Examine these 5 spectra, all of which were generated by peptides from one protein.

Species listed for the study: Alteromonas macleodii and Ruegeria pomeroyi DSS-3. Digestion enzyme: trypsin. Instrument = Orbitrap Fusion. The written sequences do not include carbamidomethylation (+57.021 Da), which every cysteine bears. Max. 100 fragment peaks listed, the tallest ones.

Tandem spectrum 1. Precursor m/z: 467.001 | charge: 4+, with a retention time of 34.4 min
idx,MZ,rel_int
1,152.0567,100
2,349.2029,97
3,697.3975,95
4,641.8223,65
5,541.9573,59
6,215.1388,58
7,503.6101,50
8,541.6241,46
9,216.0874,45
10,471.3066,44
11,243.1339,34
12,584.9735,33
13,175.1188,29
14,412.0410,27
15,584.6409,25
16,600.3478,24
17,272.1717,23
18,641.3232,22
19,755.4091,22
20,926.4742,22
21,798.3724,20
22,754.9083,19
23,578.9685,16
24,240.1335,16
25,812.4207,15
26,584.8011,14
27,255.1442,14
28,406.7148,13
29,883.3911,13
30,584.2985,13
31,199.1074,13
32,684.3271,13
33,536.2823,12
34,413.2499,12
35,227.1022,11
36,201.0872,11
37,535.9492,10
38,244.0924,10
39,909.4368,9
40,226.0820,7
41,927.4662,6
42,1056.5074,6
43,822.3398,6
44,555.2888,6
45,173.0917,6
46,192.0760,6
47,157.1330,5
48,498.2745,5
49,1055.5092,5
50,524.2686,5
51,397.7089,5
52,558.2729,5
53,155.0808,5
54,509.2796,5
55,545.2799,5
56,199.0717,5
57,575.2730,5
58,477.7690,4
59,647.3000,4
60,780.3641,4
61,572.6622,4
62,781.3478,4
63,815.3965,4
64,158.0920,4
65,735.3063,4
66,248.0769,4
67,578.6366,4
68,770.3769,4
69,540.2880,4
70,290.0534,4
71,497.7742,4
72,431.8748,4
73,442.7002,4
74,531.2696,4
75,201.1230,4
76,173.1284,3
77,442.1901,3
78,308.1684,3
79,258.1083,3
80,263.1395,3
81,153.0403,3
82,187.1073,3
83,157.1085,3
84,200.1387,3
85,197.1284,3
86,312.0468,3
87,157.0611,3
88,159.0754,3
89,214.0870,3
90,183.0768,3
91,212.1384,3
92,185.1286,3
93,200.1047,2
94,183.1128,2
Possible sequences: {"LENPARTEEKPEAKPR": "99%"}
Interpreted peaks:
157.1085,y1-H2O
158.0920,y1-NH3
173.0917,int(EA-CO)
175.1188,y1
183.0768,int(EA-H2O)
199.1074,int(PE-CO)
200.1387,int(AK)
201.0872,int(EA)
215.1388,a2
226.0820,int(EN-H2O)
227.1022,int(PE)
243.1339,b2
244.0924,int(EN)
255.1442,y2-NH3
272.1717,y2
349.2029,y6^2+
413.2499,y7^2+
471.3066,y4
477.7690,y8^2+
503.6101,y13^3+
541.6241,y14^3+
541.9573,y14^3+ iso1
555.2888,int(PARTE)
584.2985,y10-NH3^2+
584.6409,y15^3+
584.8011,b10^2+
584.9735,y15^3+ iso1
600.3478,y5
684.3271,int(PARTEE)
697.3975,y6
754.9083,y13^2+
755.4091,y13^2+ iso1

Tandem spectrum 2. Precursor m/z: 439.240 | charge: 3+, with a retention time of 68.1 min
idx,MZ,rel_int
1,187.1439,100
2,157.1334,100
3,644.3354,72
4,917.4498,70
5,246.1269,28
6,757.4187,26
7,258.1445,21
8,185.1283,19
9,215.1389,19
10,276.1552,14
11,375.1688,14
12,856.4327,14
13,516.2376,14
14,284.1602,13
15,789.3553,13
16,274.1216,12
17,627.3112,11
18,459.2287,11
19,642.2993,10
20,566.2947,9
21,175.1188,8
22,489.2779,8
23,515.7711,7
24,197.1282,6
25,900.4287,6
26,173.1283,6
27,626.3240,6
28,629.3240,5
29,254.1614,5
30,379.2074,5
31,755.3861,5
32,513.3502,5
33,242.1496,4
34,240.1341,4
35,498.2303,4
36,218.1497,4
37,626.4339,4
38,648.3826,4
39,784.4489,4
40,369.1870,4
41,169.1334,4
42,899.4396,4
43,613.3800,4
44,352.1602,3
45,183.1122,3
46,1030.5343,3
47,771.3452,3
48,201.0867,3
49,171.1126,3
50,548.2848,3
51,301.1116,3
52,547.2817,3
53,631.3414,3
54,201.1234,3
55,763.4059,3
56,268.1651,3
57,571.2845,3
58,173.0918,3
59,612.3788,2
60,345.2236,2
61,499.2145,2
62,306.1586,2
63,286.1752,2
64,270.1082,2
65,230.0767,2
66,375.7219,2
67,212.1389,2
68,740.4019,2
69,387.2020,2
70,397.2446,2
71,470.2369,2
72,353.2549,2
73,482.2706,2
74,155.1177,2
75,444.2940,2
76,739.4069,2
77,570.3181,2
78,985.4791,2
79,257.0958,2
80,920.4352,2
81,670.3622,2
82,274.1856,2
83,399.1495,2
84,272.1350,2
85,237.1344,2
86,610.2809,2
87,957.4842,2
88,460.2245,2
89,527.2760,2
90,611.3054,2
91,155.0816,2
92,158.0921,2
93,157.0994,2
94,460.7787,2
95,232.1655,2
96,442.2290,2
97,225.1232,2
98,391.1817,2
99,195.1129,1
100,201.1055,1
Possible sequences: {"AITLCIPRDEK": "99%"}
Interpreted peaks:
157.1334,a2
185.1283,b2
187.1439,int(IT-CO)
197.1282,int(IT-H2O)
215.1389,int(IT)
246.1269,int(LC-CO)
254.1614,int(PR)
258.1445,y2-H2O
268.1651,b3-H2O
272.1350,int(RD)
274.1216,int(LC)
276.1552,y2
286.1752,b3
369.1870,int(PRD)
375.1688,int(TLC)
391.1817,y3
459.2287,y7^2+
482.2706,int(IPRD)
498.2303,int(PRDE)
515.7711,y8^2+
527.2760,int(CIPR)
547.2817,y4
566.2947,y9^2+
626.3240,y5-H2O
627.3112,y5-NH3
644.3354,y5
739.4069,y6-H2O
757.4187,y6
899.4396,y7-H2O
900.4287,y7-NH3
917.4498,y7
1030.5343,y8

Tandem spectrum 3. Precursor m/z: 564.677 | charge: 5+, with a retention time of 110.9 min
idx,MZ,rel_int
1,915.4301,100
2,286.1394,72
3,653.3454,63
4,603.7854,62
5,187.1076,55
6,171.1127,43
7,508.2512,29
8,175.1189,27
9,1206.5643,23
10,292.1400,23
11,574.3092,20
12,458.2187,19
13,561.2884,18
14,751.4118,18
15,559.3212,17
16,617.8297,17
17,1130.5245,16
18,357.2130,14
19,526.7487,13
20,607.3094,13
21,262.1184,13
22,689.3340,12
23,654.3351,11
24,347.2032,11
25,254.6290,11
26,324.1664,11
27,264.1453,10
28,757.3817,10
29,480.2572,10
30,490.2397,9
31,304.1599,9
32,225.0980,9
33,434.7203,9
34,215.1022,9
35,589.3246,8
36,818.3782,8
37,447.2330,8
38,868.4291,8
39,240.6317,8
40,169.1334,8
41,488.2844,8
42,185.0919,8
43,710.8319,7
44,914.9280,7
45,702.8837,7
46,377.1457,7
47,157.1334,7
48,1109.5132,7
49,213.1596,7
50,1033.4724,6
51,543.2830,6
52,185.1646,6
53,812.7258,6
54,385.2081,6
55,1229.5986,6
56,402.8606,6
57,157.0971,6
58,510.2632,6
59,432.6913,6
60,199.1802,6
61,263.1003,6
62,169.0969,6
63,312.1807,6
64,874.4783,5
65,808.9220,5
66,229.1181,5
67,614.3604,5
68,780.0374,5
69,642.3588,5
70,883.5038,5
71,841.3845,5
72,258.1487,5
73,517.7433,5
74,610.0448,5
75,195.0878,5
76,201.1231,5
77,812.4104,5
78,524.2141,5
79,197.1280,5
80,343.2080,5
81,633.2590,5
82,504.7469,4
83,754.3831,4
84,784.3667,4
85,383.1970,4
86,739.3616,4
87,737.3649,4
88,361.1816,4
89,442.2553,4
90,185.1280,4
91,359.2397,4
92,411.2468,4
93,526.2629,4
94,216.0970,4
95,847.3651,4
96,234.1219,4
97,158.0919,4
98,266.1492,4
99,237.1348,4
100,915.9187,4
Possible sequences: {"GLDVPSVSHVFNFDVPGHPEDYVHR": "99%"}
Interpreted peaks:
157.0971,int(PS-CO)
158.0919,y1-NH3
169.0969,int(SV-H2O)
169.1334,int(VP-CO)
171.1127,b2
175.1189,y1
185.0919,int(PS)
187.1076,int(SV)
195.0878,int(GH)
197.1280,int(VP)
201.1231,int(LD-CO)
215.1022,int(DV)
225.0980,int(SH)
229.1181,int(LD)
234.1219,int(FN-CO)
237.1348,int(HV)
262.1184,int(FN)
263.1003,int(FD)
286.1394,b3
292.1400,int(PGH)
312.1807,y2
324.1664,int(VSH)
357.2130,a4
377.1457,int(NFD)
385.2081,b4
402.8606,y10^3+
411.2468,y3
458.2187,y7^2+
508.2512,int(VFNF)
517.7433,y8-H2O^2+
524.2141,int(FNFD)
526.7487,y8^2+
574.3092,y4
603.7854,y10^2+
633.2590,int(PGHPED)
689.3340,y5
710.8319,y12^2+
780.0374,y20^3+
784.3667,y13^2+
818.3782,y6
841.3845,y14^2+
914.9280,y15^2+
915.4301,y7
1109.5132,y9
1206.5643,y10

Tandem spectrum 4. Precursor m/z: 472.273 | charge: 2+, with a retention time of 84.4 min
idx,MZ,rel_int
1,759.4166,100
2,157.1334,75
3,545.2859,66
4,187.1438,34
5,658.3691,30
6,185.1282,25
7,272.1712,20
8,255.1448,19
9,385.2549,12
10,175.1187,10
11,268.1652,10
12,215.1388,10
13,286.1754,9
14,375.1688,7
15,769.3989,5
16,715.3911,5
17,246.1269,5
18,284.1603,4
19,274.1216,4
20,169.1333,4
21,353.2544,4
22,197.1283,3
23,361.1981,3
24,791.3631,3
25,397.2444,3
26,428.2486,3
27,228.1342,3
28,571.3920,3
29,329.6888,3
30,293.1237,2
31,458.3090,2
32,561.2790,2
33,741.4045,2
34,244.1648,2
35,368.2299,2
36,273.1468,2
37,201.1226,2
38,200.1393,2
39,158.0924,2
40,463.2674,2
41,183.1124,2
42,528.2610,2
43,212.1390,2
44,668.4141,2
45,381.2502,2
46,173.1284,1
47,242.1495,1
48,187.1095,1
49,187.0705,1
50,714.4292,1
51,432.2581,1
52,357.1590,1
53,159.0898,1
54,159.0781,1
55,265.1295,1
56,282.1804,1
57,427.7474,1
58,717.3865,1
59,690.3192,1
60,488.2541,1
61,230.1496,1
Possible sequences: {"AITLCIPR": "99%"}
Interpreted peaks:
157.1334,a2
158.0924,y1-NH3
175.1187,y1
185.1282,b2
187.1438,int(IT-CO)
197.1283,int(IT-H2O)
215.1388,int(IT)
246.1269,int(LC-CO)
255.1448,y2-NH3
268.1652,b3-H2O
272.1712,y2
273.1468,y4^2+
274.1216,int(LC)
286.1754,b3
329.6888,y5^2+
357.1590,int(TLC-H2O)
368.2299,y3-NH3
375.1688,int(TLC)
381.2502,b4-H2O
385.2549,y3
427.7474,y7-H2O^2+
463.2674,prec-H2O^2+
488.2541,int(ITLC)
528.2610,y4-NH3
545.2859,y4
658.3691,y5
741.4045,y6-H2O
759.4166,y6

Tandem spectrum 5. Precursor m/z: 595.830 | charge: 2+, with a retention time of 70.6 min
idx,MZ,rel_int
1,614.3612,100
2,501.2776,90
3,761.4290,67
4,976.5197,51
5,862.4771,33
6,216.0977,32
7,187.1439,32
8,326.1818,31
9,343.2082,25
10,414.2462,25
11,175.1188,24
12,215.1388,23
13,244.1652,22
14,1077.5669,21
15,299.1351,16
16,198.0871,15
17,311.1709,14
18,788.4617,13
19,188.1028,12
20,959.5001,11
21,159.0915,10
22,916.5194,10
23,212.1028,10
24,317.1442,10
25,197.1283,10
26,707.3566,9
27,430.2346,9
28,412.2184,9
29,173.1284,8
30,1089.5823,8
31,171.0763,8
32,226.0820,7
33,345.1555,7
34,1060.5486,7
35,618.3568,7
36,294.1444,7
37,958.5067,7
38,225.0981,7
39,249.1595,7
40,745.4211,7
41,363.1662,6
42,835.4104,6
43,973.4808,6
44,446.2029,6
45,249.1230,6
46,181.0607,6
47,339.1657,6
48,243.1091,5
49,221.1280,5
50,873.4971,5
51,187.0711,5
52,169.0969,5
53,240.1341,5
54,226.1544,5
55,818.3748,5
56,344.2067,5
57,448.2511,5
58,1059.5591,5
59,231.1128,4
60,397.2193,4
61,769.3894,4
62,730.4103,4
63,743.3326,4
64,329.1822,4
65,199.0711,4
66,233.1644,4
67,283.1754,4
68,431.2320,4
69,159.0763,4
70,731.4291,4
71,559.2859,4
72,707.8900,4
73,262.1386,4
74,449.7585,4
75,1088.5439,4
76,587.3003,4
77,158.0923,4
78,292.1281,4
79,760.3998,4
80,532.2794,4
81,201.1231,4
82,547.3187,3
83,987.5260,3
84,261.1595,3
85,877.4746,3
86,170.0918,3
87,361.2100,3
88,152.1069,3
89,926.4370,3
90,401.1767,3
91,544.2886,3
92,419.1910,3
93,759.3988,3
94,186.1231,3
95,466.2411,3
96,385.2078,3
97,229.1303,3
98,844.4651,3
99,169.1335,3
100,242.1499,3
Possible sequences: {"ITNTFLSAPAR": "99%"}
Interpreted peaks:
158.0923,y1-NH3
159.0763,int(SA)
169.0969,int(AP)
173.1284,int(LS-CO)
175.1188,y1
187.1439,a2
188.1028,int(TN-CO)
197.1283,b2-H2O
198.0871,int(TN-H2O)
201.1231,int(LS)
215.1388,b2
216.0977,int(TN)
221.1280,int(TF-CO)
229.1303,y2-NH3
231.1128,int(TF-H2O)
233.1644,int(FL-CO)
240.1341,int(APA)
249.1230,int(TF)
261.1595,int(FL)
299.1351,int(TNT-H2O)
311.1709,b3-H2O
317.1442,int(TNT)
326.1818,y3-NH3
329.1822,b3
343.2082,y3
345.1555,int(NTF-H2O)
363.1662,int(NTF)
397.2193,y4-NH3
412.2184,b4-H2O
414.2462,y4
501.2776,y5
559.2859,b5-H2O
614.3612,y6
759.3988,b7-H2O
761.4290,y7
844.4651,y8-H2O
862.4771,y8
958.5067,y9-H2O
959.5001,y9-NH3
976.5197,y9
1059.5591,y10-H2O
1060.5486,y10-NH3
1077.5669,y10

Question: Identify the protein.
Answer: DEAD-box ATP-dependent RNA helicase RhpA (rhlE, Q5LTH1, Ruegeria pomeroyi).

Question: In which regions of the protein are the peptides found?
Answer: ITNTFLSAPAR (195-205), GLDVPSVSHVFNFDVPGHPEDYVHR (315-339), AITLCIPR (352-359), AITLCIPRDEK (352-362), LENPARTEEKPEAKPR (378-393).

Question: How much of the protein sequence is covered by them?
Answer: 63 out of 471 residues (13%).